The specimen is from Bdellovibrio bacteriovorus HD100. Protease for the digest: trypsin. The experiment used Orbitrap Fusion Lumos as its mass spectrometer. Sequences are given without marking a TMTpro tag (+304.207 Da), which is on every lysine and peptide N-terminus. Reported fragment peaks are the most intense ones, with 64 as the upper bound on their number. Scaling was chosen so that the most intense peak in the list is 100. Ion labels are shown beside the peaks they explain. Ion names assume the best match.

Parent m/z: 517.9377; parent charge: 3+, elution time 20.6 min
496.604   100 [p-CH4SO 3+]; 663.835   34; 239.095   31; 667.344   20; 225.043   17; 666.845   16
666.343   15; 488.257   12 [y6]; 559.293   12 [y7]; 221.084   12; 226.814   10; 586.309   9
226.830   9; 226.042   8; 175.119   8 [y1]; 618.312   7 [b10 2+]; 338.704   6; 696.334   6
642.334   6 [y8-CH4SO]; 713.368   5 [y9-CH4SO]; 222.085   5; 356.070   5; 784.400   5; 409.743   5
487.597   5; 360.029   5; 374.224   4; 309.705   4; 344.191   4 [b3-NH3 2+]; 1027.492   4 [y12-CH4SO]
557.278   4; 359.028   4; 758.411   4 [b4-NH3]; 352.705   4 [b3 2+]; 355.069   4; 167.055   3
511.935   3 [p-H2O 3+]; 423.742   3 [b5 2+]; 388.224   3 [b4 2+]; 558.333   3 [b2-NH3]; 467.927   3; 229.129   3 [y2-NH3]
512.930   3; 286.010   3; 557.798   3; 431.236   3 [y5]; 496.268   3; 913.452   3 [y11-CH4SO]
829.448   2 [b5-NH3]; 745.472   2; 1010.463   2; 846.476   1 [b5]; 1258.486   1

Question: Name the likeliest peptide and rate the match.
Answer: RNEAAM[+15.9949]AGGGAAR
Confidence: 0.99

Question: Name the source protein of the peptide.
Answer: Propionyl-CoA carboxylase beta chain (pccB, Q6MGR4), residues 19 to 31.

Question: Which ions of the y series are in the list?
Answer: y1, y5, y6 and y7.

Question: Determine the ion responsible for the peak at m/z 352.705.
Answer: m/z 352.705 represents b3 2+, namely the first 3 residues (RNE), charge 2+.